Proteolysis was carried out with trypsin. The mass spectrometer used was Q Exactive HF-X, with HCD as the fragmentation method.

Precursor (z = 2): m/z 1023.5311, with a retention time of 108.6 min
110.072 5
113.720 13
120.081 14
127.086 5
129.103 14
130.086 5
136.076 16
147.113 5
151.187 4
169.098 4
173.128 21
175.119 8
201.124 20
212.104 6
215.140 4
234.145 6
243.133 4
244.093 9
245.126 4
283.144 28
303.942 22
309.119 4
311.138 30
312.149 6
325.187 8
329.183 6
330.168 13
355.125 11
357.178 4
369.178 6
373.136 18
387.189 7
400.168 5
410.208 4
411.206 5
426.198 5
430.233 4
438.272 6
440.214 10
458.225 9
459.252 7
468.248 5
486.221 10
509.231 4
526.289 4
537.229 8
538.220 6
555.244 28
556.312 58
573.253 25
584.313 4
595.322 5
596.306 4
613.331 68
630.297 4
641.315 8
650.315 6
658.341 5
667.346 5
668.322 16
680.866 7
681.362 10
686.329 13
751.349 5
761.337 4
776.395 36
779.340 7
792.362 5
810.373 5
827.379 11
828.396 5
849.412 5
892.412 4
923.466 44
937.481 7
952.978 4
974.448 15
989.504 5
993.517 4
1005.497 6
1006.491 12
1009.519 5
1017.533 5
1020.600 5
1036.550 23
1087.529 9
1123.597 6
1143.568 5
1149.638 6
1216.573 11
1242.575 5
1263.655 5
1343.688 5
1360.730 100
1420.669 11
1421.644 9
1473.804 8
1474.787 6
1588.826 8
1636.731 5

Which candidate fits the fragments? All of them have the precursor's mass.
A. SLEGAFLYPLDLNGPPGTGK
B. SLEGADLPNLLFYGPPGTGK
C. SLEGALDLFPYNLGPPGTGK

Option B, SLEGADLPNLLFYGPPGTGK. Matched b and y ions per candidate: 10 for A, 19 for B and 13 for C.

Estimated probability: 99%
Fragment annotation: 1360.730 -> y13, 613.331 -> y7, 556.312 -> y6, 923.466 -> y9, 776.395 -> y8, 555.244 -> b6-18, 573.253 -> b6, 1036.550 -> y10, 173.128 -> a2, 201.124 -> b2, 373.136 -> internal-EGAD, 668.322 -> b7-18, 136.076 -> immonium Y, 129.103 -> y1-18, 120.081 -> immonium F, 686.329 -> b7, 330.168 -> b3, 681.362 -> y13(2+) 13C, 440.214 -> b5-18, 458.225 -> b5, 244.093 -> internal-GAD, 1473.804 -> y14, 325.187 -> internal-LPN, 1588.826 -> y15, 387.189 -> b4, 680.866 -> y13(2+), 459.252 -> y5, 212.104 -> internal-PN, 369.178 -> b4-18, 1123.597 -> b11, 1149.638 -> y11, 438.272 -> internal-LPNL, 658.341 -> a7, 1343.688 -> y13-17, 595.322 -> y7-18, 147.113 -> y1, 130.086 -> y1-17, 596.306 -> y7-17, 430.233 -> a5, 215.140 -> internal-LE-28, 357.178 -> internal-GADL, 243.133 -> internal-LE
Apparently also in the isolation window: YFVSEGFELFC(+57.02)AQSFSK, 2+, precursor 1023.47. Ions: 234.145 -> y2, 311.138 -> b2, 410.208 -> b3, 468.248 -> y4, 667.346 -> y6, 974.448 -> y8, 1087.529 -> y9, 1216.573 -> y10, 1636.731 -> y14